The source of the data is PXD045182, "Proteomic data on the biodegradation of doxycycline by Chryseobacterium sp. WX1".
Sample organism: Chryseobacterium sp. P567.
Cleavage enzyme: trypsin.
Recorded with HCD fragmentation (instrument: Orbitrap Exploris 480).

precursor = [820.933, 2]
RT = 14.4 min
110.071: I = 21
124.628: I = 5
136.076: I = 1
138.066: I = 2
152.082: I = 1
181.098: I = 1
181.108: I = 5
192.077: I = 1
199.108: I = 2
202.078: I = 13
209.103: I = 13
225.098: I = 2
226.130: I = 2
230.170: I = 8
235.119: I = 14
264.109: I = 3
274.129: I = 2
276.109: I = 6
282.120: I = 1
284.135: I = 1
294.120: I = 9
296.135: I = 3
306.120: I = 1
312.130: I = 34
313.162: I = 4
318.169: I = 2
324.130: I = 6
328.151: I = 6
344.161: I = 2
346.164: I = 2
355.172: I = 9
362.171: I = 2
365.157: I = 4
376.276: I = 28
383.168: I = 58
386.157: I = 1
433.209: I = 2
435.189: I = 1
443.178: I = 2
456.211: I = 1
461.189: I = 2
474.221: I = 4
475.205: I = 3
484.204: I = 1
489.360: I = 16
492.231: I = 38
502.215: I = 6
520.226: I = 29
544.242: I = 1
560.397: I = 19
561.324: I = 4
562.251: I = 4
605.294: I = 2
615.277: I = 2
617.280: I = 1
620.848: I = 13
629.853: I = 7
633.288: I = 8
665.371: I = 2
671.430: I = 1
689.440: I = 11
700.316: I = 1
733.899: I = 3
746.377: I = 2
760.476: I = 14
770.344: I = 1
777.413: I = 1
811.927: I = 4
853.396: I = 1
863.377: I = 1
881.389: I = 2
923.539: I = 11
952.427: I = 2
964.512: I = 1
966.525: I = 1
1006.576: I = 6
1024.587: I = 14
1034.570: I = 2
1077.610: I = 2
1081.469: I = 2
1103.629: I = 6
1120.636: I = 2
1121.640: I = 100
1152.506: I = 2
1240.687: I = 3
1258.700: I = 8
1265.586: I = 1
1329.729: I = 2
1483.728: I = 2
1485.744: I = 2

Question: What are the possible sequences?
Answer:
1. SSHAHPTYAEAIK(tmt) 0.99

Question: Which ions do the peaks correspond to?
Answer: 1121.640 (y8), 383.168 (b4), 492.231 (a5), 312.130 (b3), 520.226 (b5), 376.276 (y1), 110.071 (imm(H)), 560.397 (y3), 489.360 (y2), 760.476 (y5), 1024.587 (y7), 235.119 (int. HP), 209.103 (int. HA), 620.848 (y9-H2O++), 689.440 (y4), 923.539 (y6), 355.172 (a4), 294.120 (b3-H2O), 1258.700 (y9), 230.170 (intact tag), 633.288 (int. PTYAEA), 629.853 (y9++), 1103.629 (y8-H2O), 502.215 (b5-H2O), 1006.576 (y7-H2O), 181.108 (int. HA-CO), 365.157 (b4-H2O), 562.251 (int. PTYAE), 561.324 (y8++), 811.927 (p-H2O++), 296.135 (int. SHA), 733.899 (y11++), 1240.687 (y9-H2O), 362.171 (int. PTY), 1329.729 (y10), 199.108 (int. PT), 225.098 (int. SH), 433.209 (int. PTYA), 346.164 (int. HAH), 1152.506 (b11), 344.161 (int. PTY-H2O), 1081.469 (b10), 881.389 (b8), 952.427 (b9), 665.371 (y10++), 777.413 (y12++), 1265.586 (b12), 181.098 (int. PT-H2O), 700.316 (b7-H2O), 671.430 (y4-H2O), 136.076 (imm(Y)), 853.396 (a8), 435.189 (int. YAEA), 284.135 (a3), 863.377 (b8-H2O), 617.280 (b6)

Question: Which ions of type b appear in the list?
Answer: b3, b4, b5, b6, b8, b9, b10, b11 and b12.

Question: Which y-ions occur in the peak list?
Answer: y1, y2, y3, y4, y5, y6, y7, y8, y9, y10, y11 and y12.

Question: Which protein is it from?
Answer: Dihydrolipoyl dehydrogenase (lpdA, A0AAD1DVD9, Chryseobacterium indologenes), residues 441 to 453; number of other genes with the same peptide: 2.